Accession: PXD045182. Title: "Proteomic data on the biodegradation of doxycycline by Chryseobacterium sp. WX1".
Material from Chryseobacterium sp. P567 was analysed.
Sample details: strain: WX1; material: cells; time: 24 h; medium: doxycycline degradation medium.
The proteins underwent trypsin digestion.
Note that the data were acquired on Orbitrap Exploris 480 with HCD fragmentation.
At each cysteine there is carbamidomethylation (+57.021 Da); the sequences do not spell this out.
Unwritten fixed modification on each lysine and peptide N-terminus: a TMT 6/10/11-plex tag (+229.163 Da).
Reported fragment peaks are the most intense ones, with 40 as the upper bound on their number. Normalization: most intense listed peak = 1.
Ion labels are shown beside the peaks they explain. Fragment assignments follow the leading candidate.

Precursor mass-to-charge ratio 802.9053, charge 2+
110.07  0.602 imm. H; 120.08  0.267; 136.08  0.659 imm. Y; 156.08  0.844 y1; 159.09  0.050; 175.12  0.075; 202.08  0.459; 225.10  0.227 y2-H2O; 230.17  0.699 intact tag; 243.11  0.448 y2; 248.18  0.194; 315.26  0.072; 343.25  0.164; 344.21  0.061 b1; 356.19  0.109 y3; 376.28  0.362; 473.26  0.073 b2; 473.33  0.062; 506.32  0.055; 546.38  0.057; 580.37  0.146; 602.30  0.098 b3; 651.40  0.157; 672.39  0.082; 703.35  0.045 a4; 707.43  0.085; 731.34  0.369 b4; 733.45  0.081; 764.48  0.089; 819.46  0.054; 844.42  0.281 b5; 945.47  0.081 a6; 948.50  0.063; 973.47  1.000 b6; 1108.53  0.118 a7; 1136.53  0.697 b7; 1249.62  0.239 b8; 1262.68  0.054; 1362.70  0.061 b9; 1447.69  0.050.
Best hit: NEEELEYILSH (confidence 0.99)
Mods: only the fixed ones | Theoretical neutral mass: 1603.7933 Da | Share of listed intensity explained: 71% | Cleavages seen: 10 of 10 | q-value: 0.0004 | Specificity: one end was not made by the enzyme | Order not fixed by the main ion series: none